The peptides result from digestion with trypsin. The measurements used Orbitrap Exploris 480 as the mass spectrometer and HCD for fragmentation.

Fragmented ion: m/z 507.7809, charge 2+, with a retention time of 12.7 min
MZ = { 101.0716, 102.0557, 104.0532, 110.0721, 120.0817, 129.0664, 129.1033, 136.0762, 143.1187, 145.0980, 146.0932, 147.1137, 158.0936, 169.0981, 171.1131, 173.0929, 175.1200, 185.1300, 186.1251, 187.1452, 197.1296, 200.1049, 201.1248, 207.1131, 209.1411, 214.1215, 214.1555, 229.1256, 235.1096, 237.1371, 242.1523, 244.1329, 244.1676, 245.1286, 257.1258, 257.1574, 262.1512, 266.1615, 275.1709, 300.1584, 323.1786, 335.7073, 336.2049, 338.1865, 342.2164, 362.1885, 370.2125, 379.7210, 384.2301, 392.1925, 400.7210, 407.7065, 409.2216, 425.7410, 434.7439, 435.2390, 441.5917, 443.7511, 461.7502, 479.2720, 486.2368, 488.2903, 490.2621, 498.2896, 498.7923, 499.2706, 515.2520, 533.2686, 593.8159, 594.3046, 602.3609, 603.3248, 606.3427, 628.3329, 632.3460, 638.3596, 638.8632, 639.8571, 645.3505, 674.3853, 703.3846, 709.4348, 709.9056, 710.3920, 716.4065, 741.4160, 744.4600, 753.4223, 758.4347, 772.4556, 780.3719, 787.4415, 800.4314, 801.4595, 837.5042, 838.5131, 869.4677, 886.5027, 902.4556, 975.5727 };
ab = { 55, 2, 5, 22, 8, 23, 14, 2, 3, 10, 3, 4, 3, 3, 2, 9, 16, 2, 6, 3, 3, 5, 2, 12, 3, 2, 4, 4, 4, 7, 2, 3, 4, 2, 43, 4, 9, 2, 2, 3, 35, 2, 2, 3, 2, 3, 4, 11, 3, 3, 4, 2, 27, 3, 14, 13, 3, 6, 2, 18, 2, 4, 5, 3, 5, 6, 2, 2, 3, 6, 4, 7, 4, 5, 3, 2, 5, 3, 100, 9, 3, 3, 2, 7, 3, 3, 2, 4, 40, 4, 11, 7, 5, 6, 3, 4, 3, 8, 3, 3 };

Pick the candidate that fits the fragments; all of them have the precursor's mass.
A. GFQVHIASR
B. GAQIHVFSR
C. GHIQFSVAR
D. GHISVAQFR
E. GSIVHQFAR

B.

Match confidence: almost certain, 99%
Matched peaks: 175.1200 -> y1; 262.1512 -> y2; 409.2216 -> y3; 645.3505 -> y5; 323.1786 -> y5^2; 758.4347 -> y6; 379.7210 -> y6^2; 886.5027 -> y7; 443.7511 -> y7^2; 479.2720 -> y8^2; 129.0664 -> b2; 257.1258 -> b3; 370.2125 -> b4; 606.3427 -> b6; 158.0936 -> y1-17; 245.1286 -> y2-17; 392.1925 -> y3-17; 869.4677 -> y7-17; 434.7439 -> y7-18^2; 435.2390 -> y7-17^2; 101.0716 -> a2; 342.2164 -> a4; 499.2706 -> parent-17^2; 200.1049 -> AQ internal; 207.1131 -> FS-28 internal; 209.1411 -> HV-28 internal; 214.1555 -> QI-28 internal; 235.1096 -> FS internal; 237.1371 -> HV internal; 242.1523 -> QI internal; 110.0721 -> immonium H; 120.0817 -> immonium F